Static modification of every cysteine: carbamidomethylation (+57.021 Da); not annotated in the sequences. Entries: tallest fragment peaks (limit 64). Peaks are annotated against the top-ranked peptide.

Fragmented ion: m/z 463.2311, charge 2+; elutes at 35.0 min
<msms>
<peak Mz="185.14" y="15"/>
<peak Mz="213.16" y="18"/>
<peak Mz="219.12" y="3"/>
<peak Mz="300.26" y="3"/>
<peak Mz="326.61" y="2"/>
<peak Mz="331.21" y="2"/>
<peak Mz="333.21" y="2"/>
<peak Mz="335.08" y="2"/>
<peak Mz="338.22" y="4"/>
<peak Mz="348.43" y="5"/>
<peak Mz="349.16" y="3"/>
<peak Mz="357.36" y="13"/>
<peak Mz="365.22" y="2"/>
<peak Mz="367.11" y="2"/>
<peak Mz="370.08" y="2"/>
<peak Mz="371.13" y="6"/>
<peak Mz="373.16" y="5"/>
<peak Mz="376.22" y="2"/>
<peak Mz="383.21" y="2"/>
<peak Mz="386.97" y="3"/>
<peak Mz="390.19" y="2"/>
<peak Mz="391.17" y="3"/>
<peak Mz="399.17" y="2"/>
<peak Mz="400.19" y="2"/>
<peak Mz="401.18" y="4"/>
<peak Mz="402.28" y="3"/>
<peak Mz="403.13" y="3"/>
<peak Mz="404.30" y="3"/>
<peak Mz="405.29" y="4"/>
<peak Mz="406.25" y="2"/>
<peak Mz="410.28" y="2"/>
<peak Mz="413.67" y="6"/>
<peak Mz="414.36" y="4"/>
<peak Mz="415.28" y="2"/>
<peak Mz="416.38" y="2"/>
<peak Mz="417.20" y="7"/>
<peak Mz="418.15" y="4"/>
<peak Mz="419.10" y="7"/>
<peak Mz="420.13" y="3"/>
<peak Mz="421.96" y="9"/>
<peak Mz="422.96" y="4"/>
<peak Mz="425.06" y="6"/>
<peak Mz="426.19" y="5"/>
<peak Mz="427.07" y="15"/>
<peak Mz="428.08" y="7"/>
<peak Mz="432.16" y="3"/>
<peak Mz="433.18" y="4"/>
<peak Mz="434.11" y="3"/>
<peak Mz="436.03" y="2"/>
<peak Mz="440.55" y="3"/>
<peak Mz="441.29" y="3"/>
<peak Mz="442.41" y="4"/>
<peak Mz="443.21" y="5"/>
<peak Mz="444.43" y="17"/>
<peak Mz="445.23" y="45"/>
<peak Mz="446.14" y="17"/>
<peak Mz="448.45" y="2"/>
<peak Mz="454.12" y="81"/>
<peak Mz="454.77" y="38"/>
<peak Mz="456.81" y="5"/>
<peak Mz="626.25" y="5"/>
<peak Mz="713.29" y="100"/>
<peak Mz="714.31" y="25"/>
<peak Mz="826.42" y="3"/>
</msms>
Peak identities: 185.14 [a2+] | 213.16 [b2+] | 300.26 [b3+] | 338.22 [y2+] | 357.36 [y5++] | 454.12 [p-H2O++] | 626.25 [y4+] | 713.29 [y5+] | 714.31 [y5+ iso1] | 826.42 [y6+]
Peptide candidates:
  VLSCQYR 0.85
Elemental formula: C39H64N12O12S | Error: -1.2 ppm | Share of listed intensity explained: 47% | Cleavages seen: 4 of 6 | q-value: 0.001 | Protein: Large ribosomal subunit protein bL25 (rplY, O51727) | Residues: 6-12 | Species: Borreliella burgdorferi | Measured neutral mass: 924.448 Da | Order not shown by the fragments: C4-Q5, Y6-R7

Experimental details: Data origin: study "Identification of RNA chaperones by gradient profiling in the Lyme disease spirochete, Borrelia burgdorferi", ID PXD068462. The biological material was derived from Borreliella burgdorferi. Gradient profiling of Borrelia burgdorferi lysate on a glycerol gradient to find RNA-binding proteins that co-sediment with small RNAs and nascent mRNAs. Proteins in each gradient fraction of one lysate were identified by label-free LC-MS/MS; candidate proteins were then tested for RNA chaperone activity in vitro. Sample conditions: run type: fraction series; strain: B31-5A4; material: cell lysate; medium: BSK-II medium; extract: glycerol gradient 10-40% fraction; fraction: fraction 7. For digestion, trypsin was used. Spectra were acquired by CID fragmentation; the instrument was LTQ Orbitrap Velos. Fragment m/z values are accurate only to about 0.5.